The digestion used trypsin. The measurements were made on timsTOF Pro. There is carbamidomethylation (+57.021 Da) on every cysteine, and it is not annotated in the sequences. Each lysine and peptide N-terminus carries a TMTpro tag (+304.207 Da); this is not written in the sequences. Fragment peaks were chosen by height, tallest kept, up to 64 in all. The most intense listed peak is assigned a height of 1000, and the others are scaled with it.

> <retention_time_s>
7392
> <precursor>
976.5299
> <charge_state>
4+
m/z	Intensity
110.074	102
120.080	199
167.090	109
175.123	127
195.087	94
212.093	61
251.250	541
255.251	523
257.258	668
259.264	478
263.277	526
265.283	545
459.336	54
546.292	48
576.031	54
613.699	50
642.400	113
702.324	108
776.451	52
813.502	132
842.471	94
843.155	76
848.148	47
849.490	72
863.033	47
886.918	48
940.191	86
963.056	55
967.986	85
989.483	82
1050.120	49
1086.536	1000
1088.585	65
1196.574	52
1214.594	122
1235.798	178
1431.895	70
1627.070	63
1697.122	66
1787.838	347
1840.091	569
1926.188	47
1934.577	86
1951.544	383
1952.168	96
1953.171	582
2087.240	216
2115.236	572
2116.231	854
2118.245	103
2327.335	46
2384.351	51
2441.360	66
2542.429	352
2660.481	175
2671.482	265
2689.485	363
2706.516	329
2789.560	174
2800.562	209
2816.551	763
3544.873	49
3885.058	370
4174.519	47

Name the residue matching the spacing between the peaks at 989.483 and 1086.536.
The difference is 97.053, which corresponds to proline (P), residue mass 97.053.

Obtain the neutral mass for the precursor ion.
3902.090 Da, obtained as 4 × (m/z − 1.00728).

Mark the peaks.
m/z 989.483: y9
m/z 1086.536: y10 +P
m/z 1214.594: y11 +Q
m/z 1787.838: y17
m/z 1235.798: b6
m/z 813.502: b10++
m/z 863.033: b11++ +V
m/z 1840.091: b12 +D
m/z 1953.171: b13 +I
m/z 2116.231: b14 +Y
m/z 2327.335: b16 +PN
m/z 776.451: b16+++
m/z 2384.351: b17 +G
m/z 2441.360: b18 +G
m/z 2542.429: b19 +T
m/z 848.148: b19+++
m/z 2689.485: b20 +F
m/z 3544.873: b28
m/z 1196.574: y11-H2O
m/z 1050.120: b14-NH3++
m/z 2671.482: b20-H2O
m/z 195.087: int. GH
m/z 120.080: imm. F

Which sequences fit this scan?
SIGIQKPVGHVDIYPNGGTFQPGCNIGEAIR
How sure: 99%